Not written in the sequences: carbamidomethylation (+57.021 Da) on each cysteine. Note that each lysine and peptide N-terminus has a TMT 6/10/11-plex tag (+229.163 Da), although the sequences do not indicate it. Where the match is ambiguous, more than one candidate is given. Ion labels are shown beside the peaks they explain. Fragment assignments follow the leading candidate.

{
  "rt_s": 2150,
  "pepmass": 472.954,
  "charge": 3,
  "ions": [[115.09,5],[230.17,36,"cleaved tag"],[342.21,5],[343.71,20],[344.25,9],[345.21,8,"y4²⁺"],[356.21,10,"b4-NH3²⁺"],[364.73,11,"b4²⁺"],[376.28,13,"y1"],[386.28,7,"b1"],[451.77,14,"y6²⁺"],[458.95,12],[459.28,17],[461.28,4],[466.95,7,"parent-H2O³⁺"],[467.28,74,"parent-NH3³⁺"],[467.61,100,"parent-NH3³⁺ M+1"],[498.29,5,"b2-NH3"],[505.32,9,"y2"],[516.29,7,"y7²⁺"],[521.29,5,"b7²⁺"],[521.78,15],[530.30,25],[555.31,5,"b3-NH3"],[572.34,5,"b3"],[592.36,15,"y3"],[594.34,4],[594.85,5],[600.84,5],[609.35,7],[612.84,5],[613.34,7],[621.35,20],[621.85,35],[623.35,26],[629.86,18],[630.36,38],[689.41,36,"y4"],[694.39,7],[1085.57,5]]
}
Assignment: REGRPSEK (0.99)
Modifications: only the fixed ones
Calculated mass: 1415.8251 Da
Matched intensity: 55%
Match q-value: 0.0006
From protein: Polyribonucleotide nucleotidyltransferase (pnp, B8FR00)
Protein positions: 81-88
Taxon: Desulfitobacterium hafniense
Order taken from the database: none

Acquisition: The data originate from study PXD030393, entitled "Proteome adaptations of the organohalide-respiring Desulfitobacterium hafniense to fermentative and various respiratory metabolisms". This one is from Desulfitobacterium hafniense DCB-2. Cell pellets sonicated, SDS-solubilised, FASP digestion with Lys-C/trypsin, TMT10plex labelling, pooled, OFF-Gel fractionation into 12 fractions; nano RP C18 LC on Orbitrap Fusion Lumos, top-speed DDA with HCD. Conditions of this sample: strain: DCB-2; material: cells; extract: OFF-Gel peptide fraction; fraction: 12. Proteins were subjected to digestion with trypsin. Peptides were fragmented with HCD and the spectra were recorded on Orbitrap Fusion Lumos.